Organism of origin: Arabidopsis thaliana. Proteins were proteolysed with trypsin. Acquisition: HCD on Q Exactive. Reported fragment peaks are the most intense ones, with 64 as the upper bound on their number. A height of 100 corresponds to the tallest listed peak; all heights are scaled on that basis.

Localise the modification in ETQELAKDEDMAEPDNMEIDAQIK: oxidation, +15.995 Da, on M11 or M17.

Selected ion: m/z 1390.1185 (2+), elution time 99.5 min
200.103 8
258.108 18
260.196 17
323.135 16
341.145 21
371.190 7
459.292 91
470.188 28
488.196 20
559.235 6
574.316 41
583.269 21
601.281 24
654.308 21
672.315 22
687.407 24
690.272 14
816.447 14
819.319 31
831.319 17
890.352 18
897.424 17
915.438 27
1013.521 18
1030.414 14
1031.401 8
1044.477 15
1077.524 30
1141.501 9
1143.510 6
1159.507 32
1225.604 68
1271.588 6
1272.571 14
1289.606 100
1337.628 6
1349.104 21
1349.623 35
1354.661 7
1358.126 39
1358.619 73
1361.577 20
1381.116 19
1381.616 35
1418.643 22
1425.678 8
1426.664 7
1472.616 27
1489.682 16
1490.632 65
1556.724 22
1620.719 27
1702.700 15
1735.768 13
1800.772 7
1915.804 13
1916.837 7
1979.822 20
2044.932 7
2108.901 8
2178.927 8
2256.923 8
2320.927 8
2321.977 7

The modification is placed on M17, which gives ETQELAKDEDMAEPDNM(ox)EIDAQIK. When tested against y9 at 1077.524, y11 at 1289.606 and b13 at 1490.632, the placement at M17 holds and the placement at M11 does not.

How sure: 99%
Identified fragments:
200.103: internal-AQ
258.108: internal-QE
260.196: y2
341.145: b3-H2O
371.190: internal-QEL
459.292: y4
470.188: b4-H2O
488.196: b4
574.316: y5
583.269: b5-H2O
601.281: b5
654.308: b6-H2O
672.315: b6
687.407: y6
816.447: y7
897.424: b8-H2O
915.438: b8
1013.521: y9-CH4SO
1044.477: b9
1077.524: y9
1141.501: b10-H2O
1159.507: b10
1225.604: y11-CH4SO
1271.588: y11-H2O
1272.571: y11-NH3
1289.606: y11
1361.577: b12
1381.116: p-H2O²⁺
1381.616: p-NH3²⁺
1418.643: y12
1425.678: y13-CH4SO
1472.616: b13-H2O
1489.682: y13
1490.632: b13
1556.724: y14-CH4SO
1620.719: y14
1702.700: b15
1735.768: y15
1915.804: y17-CH4SO
1979.822: y17
2178.927: y19
2320.927: b20